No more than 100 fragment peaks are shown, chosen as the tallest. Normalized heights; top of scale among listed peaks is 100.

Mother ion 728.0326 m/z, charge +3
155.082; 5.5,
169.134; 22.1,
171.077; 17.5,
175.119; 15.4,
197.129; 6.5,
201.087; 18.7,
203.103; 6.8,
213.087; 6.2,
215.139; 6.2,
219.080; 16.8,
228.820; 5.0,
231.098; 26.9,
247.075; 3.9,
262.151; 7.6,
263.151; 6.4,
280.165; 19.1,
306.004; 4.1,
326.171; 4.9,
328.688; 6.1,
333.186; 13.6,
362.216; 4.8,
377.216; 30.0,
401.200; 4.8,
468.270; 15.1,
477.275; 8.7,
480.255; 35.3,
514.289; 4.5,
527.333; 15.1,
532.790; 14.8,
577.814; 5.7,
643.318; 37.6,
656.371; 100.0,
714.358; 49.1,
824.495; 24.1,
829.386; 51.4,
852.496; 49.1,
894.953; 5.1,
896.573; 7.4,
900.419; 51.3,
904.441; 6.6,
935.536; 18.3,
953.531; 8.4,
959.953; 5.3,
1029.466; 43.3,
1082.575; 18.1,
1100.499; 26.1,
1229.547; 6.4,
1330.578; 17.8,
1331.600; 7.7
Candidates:
1. IRGTVEPVTEAEADAYFASR 99%
Calculated monoisotopic mass: 2181.0702 Da | Precursor error: +2.6 ppm | Protein match: Pyridoxine/pyridoxamine 5'-phosphate oxidase (pdxH, B8H292) | Protein positions: 118-137 | Organism: Caulobacter vibrioides | Observed mass: 2181.076 Da | Order not fixed by the main ion series: I1-V5
Assigned peaks: 169.134 is internal PV-CO, 175.119 is y1+, 197.129 is internal PV, 201.087 is internal EA, 203.103 is internal TE-CO, 213.087 is internal TE-H2O, 231.098 is internal TE, 262.151 is y2+, 326.171 is internal VEP, 328.688 is b6++, 333.186 is y3+, 377.216 is b7++, 401.200 is internal VTEA, 468.270 is b9-H2O++, 477.275 is b9++, 480.255 is y4+, 527.333 is b5+, 532.790 is b10-H2O++, 643.318 is y5+, 656.371 is b6+, 714.358 is y6+, 824.495 is a8+, 829.386 is y7+, 852.496 is b8+, 900.419 is y8+, 935.536 is b9-H2O+, 953.531 is b9+, 1029.466 is y9+, 1082.575 is b10+, 1100.499 is y10+, 1229.547 is y11+, 1330.578 is y12+

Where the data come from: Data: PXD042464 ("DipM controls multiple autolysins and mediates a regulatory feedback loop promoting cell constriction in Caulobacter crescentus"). Species of origin: Caulobacter vibrioides. Sample conditions: strain: NA1000 derivative; material: cells; extract: anti-FLAG co-immunoprecipitation after formaldehyde crosslinking. The sample was digested using trypsin. Recorded with HCD fragmentation (instrument: Q Exactive Plus).